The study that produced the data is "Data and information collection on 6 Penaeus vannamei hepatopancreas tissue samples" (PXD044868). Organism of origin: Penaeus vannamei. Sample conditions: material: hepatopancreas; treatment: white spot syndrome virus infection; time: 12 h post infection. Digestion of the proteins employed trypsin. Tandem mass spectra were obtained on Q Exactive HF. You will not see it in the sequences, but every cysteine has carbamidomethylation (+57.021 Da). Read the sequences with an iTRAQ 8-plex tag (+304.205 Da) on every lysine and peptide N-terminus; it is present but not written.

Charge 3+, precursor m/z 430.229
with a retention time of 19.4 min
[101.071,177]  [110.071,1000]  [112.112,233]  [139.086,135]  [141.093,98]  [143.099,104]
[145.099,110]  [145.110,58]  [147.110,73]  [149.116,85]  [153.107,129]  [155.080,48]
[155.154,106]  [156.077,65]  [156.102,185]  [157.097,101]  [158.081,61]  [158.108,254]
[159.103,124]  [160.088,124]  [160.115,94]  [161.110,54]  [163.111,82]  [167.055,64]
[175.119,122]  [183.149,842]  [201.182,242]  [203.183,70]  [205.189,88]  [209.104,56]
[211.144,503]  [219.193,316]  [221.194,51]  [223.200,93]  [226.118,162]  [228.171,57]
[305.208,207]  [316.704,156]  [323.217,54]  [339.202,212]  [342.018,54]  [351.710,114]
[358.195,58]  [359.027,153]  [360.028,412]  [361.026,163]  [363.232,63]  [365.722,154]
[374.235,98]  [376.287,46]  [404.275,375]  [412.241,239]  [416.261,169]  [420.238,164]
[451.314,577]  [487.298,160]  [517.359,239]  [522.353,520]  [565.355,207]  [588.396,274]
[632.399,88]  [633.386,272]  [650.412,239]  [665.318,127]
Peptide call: DMNHAGLAR (very likely, 90%)
Theoretical neutral mass: 1287.6661 Da | Intensity explained: 15% | Bond coverage: 5 of 8 | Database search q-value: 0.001 | Measured neutral mass: 1287.665 Da | Order taken from the database: M2-N3, G6-A8
Ions assigned: 110.071 immonium H | 175.119 y1 | 416.261 y4 | 420.238 b1 | 487.298 y5 | 665.318 b3